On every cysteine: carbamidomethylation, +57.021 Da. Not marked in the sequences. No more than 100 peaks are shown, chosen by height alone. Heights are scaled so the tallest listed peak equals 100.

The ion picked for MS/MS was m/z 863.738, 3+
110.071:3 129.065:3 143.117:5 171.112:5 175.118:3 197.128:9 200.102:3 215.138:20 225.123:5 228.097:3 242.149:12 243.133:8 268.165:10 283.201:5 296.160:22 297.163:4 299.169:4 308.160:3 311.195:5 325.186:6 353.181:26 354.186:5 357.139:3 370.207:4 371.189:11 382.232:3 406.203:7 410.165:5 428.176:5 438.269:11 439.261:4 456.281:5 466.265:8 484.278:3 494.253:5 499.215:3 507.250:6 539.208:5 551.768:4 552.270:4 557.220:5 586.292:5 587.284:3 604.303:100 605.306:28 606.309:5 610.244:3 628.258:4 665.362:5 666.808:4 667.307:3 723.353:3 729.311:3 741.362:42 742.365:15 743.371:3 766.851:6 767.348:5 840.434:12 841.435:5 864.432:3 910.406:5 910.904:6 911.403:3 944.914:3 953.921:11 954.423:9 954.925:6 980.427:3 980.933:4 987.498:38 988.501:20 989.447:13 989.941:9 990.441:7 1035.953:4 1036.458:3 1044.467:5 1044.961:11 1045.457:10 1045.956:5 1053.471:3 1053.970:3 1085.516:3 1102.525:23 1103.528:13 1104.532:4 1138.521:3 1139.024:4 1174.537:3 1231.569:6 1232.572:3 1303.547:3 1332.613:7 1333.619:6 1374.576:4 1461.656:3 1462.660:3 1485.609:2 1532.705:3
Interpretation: ELAGLQASGTEAETEN[Deamidated]FVHPTGSSR
Probability: 99%
Modifications: deamidation on N16
Chemical formula: C108H169N31O43
Monoisotopic mass: 2588.1991 Da
Protein match: Muscarinic acetylcholine receptor M3 (CHRM3, P20309)
Location: 264-288
Precursor neutral mass: 2588.192 Da
Stretches of unproven order: E1-L2, G9-E11, G22-S24
Peak identities: 110.07 imm H, 129.07 int AG, 143.12 int GL-CO, 171.11 int GL, 175.12 y1, 200.10 int QA, 215.14 a2, 225.12 b2-H2O, 242.15 int LQ, 243.13 b2, 296.16 b3-H2O, 297.16 b3-H2O M+1, 299.17 int GLQ, 353.18 b4-H2O, 354.19 b4-H2O M+1, 370.21 int AGLQ, 371.19 b4, 406.20 y4, 456.28 a5, 466.27 b5-H2O, 484.28 b5, 494.25 y9++, 507.25 y5, 551.77 y10++, 552.27 y10++ M+1, 586.29 y6-H2O, 604.30 y6, 605.31 y6 M+1, 606.31 y6 M+2, 665.36 b7-H2O, 666.81 y12++, 667.31 y12++ M+1, 723.35 y7-H2O, 741.36 y7, 742.37 y7 M+1, 743.37 y7 M+2, 766.85 y14++, 767.35 y14++ M+1, 840.43 y8, 841.44 y8 M+1, 910.41 y17++, 910.90 y17++ M+1, 911.40 y17++ M+2, 944.91 y18-H2O++, 953.92 y18++, 954.42 y18++ M+1, 954.93 y18++ M+2, 980.43 y19-H2O++, 980.93 y19-H2O++ M+1, 987.50 y9, 988.50 y9 M+1, 989.45 y19++, 989.94 y19++ M+1, 990.44 y19++ M+2, 1044.47 y20-H2O++, 1044.96 y20-NH3++, 1045.46 y20-NH3++ M+1, 1045.96 y20-NH3++ M+2, 1053.47 y20++, 1053.97 y20++ M+1, 1102.53 y10, 1103.53 y10 M+1, 1104.53 y10 M+2, 1138.52 y22++, 1139.02 y22++ M+1, 1231.57 y11, 1232.57 y11 M+1, 1332.61 y12, 1333.62 y12 M+1, 1461.66 y13, 1462.66 y13 M+1, 1532.71 y14

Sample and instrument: The sample was prepared from Homo sapiens. Peptides were generated by digestion with trypsin. Precursor fragmentation: HCD.